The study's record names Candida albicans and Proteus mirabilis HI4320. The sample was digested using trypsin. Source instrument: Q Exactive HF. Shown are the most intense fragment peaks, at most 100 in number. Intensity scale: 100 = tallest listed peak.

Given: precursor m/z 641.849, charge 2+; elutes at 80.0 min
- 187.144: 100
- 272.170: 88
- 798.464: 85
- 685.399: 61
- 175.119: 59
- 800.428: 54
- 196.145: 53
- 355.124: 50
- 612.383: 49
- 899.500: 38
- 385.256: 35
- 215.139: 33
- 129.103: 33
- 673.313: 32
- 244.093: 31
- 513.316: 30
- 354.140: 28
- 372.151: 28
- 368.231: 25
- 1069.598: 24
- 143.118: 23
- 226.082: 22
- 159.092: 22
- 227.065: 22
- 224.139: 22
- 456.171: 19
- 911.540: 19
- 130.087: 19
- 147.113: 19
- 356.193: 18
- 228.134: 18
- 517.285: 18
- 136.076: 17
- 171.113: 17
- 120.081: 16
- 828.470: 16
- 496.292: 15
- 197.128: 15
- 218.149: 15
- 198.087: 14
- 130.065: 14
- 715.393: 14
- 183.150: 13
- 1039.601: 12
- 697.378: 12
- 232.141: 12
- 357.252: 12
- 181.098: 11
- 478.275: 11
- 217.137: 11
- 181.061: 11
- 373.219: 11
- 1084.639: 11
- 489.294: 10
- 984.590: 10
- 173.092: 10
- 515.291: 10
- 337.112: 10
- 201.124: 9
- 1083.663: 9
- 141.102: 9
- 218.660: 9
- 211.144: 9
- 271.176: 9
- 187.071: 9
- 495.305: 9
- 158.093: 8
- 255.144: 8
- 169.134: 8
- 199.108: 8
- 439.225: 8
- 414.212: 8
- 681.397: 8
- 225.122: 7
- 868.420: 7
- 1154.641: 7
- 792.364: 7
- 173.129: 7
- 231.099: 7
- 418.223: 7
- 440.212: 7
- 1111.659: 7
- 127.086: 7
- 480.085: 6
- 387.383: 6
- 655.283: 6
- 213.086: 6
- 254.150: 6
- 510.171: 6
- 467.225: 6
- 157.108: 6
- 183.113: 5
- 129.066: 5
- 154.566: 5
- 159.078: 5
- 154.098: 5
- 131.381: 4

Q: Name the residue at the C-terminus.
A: Arginine (R)

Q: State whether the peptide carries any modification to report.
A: No, none to report.

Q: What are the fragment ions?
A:
175.119 → y(1)
385.256 → y(3)
513.316 → y(4)
612.383 → y(5)
798.464 → y(6)
911.540 → y(7)
1039.601 → y(8)
1154.641 → y(9)
244.093 → b(2)
372.151 → b(3)
157.108 → y(1)-H2O
158.093 → y(1)-NH3
271.176 → y(2)-NH3
368.231 → y(3)-NH3
495.305 → y(4)-H2O
496.292 → y(4)-NH3
226.082 → b(2)-H2O
227.065 → b(2)-NH3
354.140 → b(3)-H2O
355.124 → b(3)-NH3
467.225 → b(4)-H2O
414.212 → internal-WVQ
159.092 → immonium W

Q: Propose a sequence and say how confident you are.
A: QDQIWVQPIR [secure, 99%]

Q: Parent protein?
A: Lipoprotein protein (PMI0778, B4EVD0, Proteus mirabilis), residues 46 to 55.

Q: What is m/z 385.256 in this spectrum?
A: The ion at m/z 385.256 is y(3), corresponding to the last 3 residues (PIR), charge 1+.

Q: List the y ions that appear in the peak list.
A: y1, y3, y4, y5, y6, y7, y8 and y9.